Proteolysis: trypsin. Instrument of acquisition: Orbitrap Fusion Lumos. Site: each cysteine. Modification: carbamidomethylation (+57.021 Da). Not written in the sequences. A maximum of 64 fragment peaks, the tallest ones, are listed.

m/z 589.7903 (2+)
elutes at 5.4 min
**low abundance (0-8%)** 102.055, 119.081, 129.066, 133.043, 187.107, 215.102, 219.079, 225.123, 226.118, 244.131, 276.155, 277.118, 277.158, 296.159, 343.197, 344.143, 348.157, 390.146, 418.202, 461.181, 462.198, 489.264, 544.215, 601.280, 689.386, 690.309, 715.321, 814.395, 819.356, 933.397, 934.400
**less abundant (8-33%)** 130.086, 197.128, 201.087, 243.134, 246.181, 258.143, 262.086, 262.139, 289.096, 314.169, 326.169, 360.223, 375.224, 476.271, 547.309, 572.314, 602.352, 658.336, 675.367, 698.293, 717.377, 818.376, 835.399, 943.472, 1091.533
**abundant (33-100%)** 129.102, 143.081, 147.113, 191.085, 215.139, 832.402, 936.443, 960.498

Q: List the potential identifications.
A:
* EITCQATIDK - firm

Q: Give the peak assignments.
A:
147.113,y(1)
262.139,y(2)
375.224,y(3)
476.271,y(4)
547.309,y(5)
675.367,y(6)
835.399,y(7)
418.202,y(7)^2
936.443,y(8)
243.134,b(2)
129.102,y(1)-H2O
130.086,y(1)-NH3
244.131,y(2)-H2O
658.336,y(6)-NH3
818.376,y(7)-NH3
225.123,b(2)-H2O
326.169,b(3)-H2O
102.055,a(1)
215.139,a(2)
390.146,internal TCQ
461.181,internal TCQA
133.043,imm(C(cam))

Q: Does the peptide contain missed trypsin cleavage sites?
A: It has none.

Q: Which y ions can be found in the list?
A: y1, y2, y3, y4, y5, y6, y7 and y8.

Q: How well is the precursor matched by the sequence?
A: The calculated m/z comes out at 589.7897, for an error of +1.0 ppm.

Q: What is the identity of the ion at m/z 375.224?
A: The ion observed at m/z 375.224 is y(3). It represents the last 3 residues (IDK), charge 1+.